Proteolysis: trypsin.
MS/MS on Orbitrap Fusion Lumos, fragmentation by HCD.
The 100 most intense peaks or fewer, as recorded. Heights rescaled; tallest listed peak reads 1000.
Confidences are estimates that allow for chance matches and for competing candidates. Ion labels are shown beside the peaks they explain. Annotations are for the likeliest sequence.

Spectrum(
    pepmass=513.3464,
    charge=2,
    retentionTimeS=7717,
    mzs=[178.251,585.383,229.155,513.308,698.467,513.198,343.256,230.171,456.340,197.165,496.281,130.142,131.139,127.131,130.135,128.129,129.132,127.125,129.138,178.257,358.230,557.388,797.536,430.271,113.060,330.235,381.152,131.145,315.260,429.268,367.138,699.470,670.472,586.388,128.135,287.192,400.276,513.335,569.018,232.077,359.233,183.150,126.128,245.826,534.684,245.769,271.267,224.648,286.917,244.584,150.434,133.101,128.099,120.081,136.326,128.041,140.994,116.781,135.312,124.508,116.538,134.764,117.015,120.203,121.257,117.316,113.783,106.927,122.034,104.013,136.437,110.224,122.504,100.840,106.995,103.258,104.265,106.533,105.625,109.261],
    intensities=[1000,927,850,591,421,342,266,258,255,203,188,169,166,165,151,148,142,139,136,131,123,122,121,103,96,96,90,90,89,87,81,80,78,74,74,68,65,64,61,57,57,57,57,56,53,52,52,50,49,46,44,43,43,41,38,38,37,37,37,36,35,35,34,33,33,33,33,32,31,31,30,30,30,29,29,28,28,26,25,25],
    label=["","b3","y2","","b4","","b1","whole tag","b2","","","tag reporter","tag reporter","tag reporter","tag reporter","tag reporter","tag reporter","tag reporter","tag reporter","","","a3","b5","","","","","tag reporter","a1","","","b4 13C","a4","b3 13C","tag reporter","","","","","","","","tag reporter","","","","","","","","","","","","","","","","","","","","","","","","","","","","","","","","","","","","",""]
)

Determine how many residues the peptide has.
Residues: 7.

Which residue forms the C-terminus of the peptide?
It is leucine or isoleucine (L/I).

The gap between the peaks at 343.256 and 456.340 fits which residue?
The two peaks differ by 113.084; this matches leucine or isoleucine (L/I), residue mass 113.084.

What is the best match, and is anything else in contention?
[TMT6plex]-LIELVPL
Assignment confidence: 90%

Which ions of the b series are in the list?
b1, b2, b3, b4 and b5.

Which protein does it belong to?
Tyrosine--tRNA ligase (tyrS, B8FP71), residues 340 to 346.

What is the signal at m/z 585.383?
The m/z 585.383 peak is b3, meaning the first 3 residues (LIE), charge 1+.